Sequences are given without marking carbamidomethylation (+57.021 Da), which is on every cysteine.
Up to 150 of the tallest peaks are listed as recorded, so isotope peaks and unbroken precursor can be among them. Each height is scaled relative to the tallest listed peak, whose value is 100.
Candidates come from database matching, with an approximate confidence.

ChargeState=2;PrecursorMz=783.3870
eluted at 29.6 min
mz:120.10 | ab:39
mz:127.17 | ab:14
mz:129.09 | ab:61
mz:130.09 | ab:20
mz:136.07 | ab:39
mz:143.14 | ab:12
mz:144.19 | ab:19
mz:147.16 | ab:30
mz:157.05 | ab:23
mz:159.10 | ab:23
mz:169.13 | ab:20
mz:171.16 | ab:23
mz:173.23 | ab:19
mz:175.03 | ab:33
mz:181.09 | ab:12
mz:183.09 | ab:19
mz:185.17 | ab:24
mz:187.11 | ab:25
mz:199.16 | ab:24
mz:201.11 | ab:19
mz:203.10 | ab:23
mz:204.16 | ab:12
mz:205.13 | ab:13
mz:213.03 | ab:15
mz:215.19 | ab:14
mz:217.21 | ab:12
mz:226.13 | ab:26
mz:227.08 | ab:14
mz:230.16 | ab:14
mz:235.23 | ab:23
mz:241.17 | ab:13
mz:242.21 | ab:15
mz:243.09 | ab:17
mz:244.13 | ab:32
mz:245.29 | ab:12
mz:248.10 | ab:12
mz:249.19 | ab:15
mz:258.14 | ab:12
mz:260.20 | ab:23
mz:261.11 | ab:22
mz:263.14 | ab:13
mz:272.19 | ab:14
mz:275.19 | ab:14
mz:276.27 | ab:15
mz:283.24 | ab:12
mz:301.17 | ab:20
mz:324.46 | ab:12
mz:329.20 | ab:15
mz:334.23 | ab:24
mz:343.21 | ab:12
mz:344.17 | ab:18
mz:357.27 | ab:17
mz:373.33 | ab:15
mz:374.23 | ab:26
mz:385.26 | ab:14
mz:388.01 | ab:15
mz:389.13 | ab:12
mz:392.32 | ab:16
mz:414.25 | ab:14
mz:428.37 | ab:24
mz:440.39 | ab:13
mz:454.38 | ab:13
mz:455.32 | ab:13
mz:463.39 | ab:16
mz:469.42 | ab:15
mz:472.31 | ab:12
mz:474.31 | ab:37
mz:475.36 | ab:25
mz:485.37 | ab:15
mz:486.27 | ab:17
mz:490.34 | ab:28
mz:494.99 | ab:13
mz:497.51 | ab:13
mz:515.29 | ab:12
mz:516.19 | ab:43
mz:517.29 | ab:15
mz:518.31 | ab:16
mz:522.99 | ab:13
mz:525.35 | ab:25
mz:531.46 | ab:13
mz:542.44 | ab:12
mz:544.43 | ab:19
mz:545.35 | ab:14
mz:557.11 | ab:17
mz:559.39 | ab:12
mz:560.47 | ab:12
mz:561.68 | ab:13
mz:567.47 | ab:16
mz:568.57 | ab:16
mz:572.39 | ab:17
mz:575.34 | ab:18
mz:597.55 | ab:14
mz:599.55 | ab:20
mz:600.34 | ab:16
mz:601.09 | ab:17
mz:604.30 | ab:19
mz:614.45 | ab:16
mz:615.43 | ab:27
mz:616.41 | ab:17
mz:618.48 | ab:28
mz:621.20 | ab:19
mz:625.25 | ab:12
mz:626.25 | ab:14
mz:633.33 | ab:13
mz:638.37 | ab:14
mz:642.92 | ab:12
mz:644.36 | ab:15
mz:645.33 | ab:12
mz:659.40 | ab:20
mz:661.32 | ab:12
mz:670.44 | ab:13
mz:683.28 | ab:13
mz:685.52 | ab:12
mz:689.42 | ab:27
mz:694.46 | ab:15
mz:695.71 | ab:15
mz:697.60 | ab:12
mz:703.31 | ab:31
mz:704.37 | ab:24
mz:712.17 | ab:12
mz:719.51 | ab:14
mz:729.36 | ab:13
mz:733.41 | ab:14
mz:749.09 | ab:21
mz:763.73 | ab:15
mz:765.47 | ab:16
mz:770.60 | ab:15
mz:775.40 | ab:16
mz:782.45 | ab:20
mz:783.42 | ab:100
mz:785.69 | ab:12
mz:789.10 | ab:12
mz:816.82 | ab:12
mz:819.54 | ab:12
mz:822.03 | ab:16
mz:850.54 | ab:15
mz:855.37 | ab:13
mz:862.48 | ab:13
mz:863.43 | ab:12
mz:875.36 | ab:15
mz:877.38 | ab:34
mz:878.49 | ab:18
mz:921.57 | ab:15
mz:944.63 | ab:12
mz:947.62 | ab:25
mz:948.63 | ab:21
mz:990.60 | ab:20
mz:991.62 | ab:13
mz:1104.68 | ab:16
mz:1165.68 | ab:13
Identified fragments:
* 129.09 = y1-H2O
* 877.38 = y8 or b8
* 175.03 = a2
* 147.16 = y1
* 689.42 = y6
* 374.23 = y3
* 334.23 = b3
* 203.10 = b2
* 990.60 = y9
* 357.27 = y3-NH3
* 1104.68 = y10
* 991.62 = y9 M+1
* 661.32 = a6
* 560.47 = y5
Rank 1: AMMQNLSTESVINK 0.90
Chemical formula: C64H112N18O23S2
Share of listed intensity explained: 13%
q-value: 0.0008
Neutral mass: 1564.759 Da

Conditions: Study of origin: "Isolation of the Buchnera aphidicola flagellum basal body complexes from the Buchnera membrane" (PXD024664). Sampled organism(s): Buchnera aphidicola str. APS (Acyrthosiphon pisum). Sample details: strain: APS (symbiont of Acyrthosiphon pisum); material: Buchnera cells isolated from pea aphids; host: Acyrthosiphon pisum line LSR1, 4th instar. Enzyme: trypsin. Measured on Orbitrap Fusion. MS2 resolution: low (0.5 m/z tolerance).